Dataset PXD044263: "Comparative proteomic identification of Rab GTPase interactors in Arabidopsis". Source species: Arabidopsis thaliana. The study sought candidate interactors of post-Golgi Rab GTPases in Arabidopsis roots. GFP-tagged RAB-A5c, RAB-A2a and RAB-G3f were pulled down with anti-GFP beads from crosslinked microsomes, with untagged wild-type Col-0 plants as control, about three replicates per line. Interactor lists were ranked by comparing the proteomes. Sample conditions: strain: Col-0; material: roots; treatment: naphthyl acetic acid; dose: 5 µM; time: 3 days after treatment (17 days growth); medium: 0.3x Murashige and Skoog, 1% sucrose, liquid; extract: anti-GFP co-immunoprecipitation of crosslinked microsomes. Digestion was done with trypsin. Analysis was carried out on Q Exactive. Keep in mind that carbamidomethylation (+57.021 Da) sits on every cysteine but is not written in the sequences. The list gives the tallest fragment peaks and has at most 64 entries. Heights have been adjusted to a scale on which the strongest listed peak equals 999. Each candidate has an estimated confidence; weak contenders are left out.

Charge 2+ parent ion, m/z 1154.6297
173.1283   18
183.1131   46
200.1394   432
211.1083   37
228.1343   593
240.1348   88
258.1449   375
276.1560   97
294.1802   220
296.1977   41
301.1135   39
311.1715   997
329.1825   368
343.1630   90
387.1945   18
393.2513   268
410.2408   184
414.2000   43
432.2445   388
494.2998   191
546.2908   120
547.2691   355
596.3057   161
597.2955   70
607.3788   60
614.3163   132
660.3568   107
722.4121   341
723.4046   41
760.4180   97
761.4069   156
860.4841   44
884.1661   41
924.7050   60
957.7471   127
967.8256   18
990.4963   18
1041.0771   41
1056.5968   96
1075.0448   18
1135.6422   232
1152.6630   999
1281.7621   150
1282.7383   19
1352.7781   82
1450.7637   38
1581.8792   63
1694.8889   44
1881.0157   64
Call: NLTVGELNDAKPPVVTLN(+0.98)GVEK
Probability: 90%
Monoisotopic mass: 2307.2322 Da; Mass error: +5.5 ppm; Intensity explained: 75%; Backbone bonds with an ion: 14 of 21; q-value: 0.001; Measured neutral mass: 2307.245 Da; Stretches of unproven order: N1-L2, G5-E6, N8-D9, K11-P12, P13-V14, G19-V20, E21-K22
Ions assigned: b3-H2O = 311.17, b2 = 228.13, a2 = 200.14, y4 = 432.24, y2-H2O = 258.14, b3 = 329.18, y5 = 547.27, PPVV internal = 393.25, y11-H2O = 1135.64, PPV internal = 294.18, PPVVT internal = 494.30, b4-H2O = 410.24, b6-H2O = 596.31, y7 = 761.41, y12 = 1281.76, b6 = 614.32, y6 = 660.36, y2 = 276.16, y10 = 1056.60, LND internal = 343.16, y13 = 1352.78, b6-NH3 = 597.30, y18 = 1881.02, y15 = 1581.88, PPVVTL internal = 607.38, y8 = 860.48, GELN internal = 414.20, y20(2+) = 1041.08, PVV internal = 296.20, NDA internal = 301.11, y14-NH3 = 1450.76, b2-NH3 = 211.11